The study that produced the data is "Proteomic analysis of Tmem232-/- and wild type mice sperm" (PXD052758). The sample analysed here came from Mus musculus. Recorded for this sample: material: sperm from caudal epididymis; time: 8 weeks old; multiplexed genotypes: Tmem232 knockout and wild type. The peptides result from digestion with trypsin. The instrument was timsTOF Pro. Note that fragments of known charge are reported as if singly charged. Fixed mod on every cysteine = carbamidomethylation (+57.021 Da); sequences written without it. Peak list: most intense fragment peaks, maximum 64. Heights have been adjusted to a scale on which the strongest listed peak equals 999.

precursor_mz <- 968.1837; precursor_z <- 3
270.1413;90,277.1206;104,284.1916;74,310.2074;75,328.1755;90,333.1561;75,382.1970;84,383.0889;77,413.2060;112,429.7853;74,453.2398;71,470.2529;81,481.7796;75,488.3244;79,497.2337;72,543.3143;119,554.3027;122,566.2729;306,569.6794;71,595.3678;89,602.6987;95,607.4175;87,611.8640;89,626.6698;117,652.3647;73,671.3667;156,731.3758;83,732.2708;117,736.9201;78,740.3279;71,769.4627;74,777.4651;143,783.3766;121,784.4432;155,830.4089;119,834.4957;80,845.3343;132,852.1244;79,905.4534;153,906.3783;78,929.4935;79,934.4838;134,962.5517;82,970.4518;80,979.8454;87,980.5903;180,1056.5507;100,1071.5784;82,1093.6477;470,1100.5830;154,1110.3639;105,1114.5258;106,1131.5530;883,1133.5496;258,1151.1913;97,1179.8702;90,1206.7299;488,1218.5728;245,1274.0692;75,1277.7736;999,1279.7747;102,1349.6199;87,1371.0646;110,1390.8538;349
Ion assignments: 731.3758: y6 | 905.4534: y8 +SS | 453.2398: y8++ | 1131.5530: y10 +PE | 566.2729: y10++ | 1218.5728: y11 +S | 1349.6199: y12 +M | 671.3667: b7 | 784.4432: b8 +L | 980.5903: b10 +PV | 1093.6477: b11 +L | 1206.7299: b12 +L | 1277.7736: b13 +A | 1390.8538: b14 +L | 1114.5258: y10-NH3 | 962.5517: b10-H2O | 310.2074: internal-LPV
Possible peptides:
#1 AVAITNTLPVLLALYMSPESSEDLQVK - high
Mods: none
Molecular formula: C130H216N30O42S
Theoretical neutral mass: 2901.5409 Da
Mass error: -4.0 ppm
Explained intensity: 52%
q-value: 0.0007
Protein: Sperm-associated antigen 6 (Spag6, Q3V0U9)
Observed mass: 2901.529 Da
Order taken from the database: A1-T7, P9-V10, P18-E19, E22-K27